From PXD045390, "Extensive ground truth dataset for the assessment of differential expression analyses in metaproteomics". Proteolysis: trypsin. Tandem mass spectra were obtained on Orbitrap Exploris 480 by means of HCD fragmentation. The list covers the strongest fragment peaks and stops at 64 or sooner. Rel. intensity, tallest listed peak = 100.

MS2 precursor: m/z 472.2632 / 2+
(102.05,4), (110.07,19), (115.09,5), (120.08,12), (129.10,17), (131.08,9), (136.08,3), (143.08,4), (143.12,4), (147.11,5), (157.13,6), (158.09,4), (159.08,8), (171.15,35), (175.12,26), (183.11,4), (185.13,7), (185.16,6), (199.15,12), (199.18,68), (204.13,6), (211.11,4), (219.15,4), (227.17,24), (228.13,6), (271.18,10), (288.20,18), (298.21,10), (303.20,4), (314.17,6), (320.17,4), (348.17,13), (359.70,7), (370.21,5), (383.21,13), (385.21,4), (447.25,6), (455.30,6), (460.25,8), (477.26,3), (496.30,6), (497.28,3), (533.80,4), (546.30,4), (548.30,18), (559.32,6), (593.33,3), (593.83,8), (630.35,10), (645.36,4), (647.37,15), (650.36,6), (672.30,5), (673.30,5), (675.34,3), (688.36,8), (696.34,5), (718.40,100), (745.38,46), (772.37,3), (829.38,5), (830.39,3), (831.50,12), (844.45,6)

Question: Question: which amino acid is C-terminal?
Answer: R, that is, arginine.

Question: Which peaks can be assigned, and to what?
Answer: 745.38 = y7, 171.15 = a2, 175.12 = y1, 288.20 = y2, 199.15 = b2, 630.35 = y6, 271.18 = y2-NH3, 460.25 = y4, 314.17 = b3, 844.45 = y8, 559.32 = y5, 228.13 = int. AVG, 385.21 = b4, 158.09 = y1-NH3

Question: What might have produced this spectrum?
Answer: VVDAVGDIR
Confidence: confident
Likely also present: IIAVTGSVGK [z=2] - 147.11 = y1, 204.13 = y2, 227.17 = b2, 298.21 = b3, 303.20 = y3, 447.25 = y5, 548.30 = y6, 647.37 = y7, 718.40 = y8, 831.50 = y9